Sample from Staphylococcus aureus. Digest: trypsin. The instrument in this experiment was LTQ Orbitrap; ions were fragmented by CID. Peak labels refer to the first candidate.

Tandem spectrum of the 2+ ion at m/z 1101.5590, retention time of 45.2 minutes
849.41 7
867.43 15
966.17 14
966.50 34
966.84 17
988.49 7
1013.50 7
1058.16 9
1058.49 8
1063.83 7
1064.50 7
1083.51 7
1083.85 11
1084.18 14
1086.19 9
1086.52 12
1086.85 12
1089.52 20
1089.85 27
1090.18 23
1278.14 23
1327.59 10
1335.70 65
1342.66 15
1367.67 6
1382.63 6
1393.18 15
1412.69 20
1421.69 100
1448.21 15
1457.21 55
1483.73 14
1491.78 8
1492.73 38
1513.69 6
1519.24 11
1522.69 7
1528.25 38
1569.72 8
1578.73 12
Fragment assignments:
- 1335.70: y12
- 867.43: b8
- 1491.78: y14
- 849.41: b8-H2O
Assignment: SYFEALGVPAGQVYPIAYEK
Certainty: 60%
Other candidates: something unlisted [40%]
Observed mass: 2201.103 Da